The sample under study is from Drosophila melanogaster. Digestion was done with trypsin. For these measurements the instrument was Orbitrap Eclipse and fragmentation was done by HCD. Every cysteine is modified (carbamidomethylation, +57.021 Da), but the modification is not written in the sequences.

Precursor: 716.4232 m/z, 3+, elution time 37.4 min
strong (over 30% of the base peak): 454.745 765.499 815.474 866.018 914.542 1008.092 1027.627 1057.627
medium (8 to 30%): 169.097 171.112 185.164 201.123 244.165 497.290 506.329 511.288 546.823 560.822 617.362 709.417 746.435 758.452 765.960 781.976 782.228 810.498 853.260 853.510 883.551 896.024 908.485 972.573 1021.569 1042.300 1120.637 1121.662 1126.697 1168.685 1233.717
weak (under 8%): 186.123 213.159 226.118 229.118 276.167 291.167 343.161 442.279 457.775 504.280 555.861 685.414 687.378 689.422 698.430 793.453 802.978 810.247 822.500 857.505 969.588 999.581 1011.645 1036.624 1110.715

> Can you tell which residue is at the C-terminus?
Lysine (K).

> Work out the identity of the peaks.
815.474	y8
914.542	y9
1027.627	y10
454.745	b8^2+
560.822	b10^2+
511.288	b9^2+
758.452	y7
1120.637	b10
617.362	b11^2+
1126.697	y11
1233.717	b11
908.485	b8
201.123	a2
185.164	VI-CO internal
244.165	y2
1021.569	b9
746.435	y14^2+
793.453	b7
229.118	b2
802.978	y15^2+
457.775	y9^2+
213.159	VI internal

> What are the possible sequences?
LDKSVIHDIVLVGGSTRIPK, 99%

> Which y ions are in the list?
y2, y7, y8, y9, y10, y11, y14 and y15.

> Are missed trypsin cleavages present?
After K3 and R17; 2 in total.

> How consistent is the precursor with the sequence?
Compared with the calculated m/z (716.4231), the error amounts to +0.2 ppm.

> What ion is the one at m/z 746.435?
m/z 746.435 corresponds to y14^2+, i.e. the last 14 residues (HDIVLVGGSTRIPK), charge 2+.